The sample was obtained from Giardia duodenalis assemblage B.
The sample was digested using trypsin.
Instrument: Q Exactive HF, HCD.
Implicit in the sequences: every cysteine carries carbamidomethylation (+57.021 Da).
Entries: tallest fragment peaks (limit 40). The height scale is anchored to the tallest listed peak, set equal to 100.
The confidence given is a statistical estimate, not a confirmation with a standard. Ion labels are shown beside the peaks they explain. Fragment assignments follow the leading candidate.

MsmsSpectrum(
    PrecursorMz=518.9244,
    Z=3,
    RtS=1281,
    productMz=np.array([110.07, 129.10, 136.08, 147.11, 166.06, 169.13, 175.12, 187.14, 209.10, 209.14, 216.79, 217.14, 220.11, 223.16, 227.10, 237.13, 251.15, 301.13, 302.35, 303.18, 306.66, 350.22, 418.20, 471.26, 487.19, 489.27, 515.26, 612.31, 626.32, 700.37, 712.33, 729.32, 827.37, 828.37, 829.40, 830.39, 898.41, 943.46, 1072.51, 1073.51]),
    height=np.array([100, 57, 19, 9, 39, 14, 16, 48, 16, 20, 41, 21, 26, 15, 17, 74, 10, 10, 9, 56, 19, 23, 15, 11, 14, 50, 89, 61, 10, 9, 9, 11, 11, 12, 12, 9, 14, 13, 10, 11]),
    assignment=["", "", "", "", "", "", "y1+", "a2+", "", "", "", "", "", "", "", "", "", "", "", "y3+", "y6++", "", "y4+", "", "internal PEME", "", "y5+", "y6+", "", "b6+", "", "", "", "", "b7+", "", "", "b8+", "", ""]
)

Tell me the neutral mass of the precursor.
Taking the proton mass 1.00728 off the m/z and then multiplying by 3 gives 1553.751 Da.

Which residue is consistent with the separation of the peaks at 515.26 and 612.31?
A residue mass of 97.05, that of proline (P), matches the observed gap of 97.05.

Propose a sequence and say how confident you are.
{"TLKPEMENPPDAGR": 0.99}
Likely interfering peptide: VHIMGPEYHPGTSK [z=3] - y1+ 147.11, b2+ 237.13, b3+ 350.22, y5+ 489.27, y6+ 626.32, y10+ 1072.51